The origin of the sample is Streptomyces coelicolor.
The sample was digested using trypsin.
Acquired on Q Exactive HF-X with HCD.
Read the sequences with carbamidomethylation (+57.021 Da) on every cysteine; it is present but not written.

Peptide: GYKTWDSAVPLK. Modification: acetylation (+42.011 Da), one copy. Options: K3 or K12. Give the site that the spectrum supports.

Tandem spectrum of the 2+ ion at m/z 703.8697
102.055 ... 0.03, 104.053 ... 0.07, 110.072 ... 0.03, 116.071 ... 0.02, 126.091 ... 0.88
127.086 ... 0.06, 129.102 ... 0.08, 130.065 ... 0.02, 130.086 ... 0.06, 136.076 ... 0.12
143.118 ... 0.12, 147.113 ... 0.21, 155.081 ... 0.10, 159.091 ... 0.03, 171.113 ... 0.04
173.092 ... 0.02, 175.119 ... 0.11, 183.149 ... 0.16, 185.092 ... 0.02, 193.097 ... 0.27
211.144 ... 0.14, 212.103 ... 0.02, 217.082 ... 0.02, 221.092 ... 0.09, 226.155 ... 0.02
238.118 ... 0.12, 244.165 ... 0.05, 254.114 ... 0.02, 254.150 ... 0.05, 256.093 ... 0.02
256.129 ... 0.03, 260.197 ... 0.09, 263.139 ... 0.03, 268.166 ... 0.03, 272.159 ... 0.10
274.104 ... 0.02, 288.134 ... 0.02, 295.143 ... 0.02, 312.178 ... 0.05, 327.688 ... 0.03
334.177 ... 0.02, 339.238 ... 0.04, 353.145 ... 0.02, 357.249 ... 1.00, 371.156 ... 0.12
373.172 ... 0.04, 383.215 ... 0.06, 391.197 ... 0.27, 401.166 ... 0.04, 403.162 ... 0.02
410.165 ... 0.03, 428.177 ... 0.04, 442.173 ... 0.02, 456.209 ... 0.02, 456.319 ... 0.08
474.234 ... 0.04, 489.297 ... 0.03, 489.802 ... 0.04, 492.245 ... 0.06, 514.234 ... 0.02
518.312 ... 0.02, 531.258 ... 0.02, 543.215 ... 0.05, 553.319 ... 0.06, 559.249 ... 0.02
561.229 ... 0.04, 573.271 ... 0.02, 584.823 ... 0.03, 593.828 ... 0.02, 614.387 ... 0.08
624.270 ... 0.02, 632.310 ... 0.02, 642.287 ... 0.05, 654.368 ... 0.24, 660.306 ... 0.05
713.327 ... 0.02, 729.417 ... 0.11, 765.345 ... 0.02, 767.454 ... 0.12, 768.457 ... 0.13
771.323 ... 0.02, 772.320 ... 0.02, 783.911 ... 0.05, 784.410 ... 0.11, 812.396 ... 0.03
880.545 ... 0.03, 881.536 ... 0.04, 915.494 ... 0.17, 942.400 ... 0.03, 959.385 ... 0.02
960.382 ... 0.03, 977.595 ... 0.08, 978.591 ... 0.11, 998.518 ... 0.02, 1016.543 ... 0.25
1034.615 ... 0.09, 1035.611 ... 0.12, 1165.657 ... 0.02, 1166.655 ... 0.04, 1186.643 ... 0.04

y(3) at 357.249, b(3) at 391.197 and y(9) at 1016.543 can be matched with the modification on K3, but not with it on K12. Position of the modification: K3. Written out: GYK(ac)TWDSAVPLK.

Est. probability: 0.99
Marked peaks: 147.113 is y(1); 260.197 is y(2); 357.249 is y(3); 456.319 is y(4); 614.387 is y(6); 729.417 is y(7); 915.494 is y(8); 1016.543 is y(9); 1186.643 is y(10); 593.828 is y(10)^2; 221.092 is b(2); 391.197 is b(3); 492.245 is b(4); 129.102 is y(1)-H2O; 130.086 is y(1)-NH3; 339.238 is y(3)-H2O; 584.823 is y(10)-H2O^2; 474.234 is b(4)-H2O; 193.097 is a(2); 256.093 is internal DSA-H2O; 268.166 is internal AVP; 274.104 is internal DSA; 373.172 is internal DSAV; 403.162 is internal TWD; 126.091 is immonium K(ac)-NH3; 136.076 is immonium Y; 143.118 is immonium K(ac); 159.091 is immonium W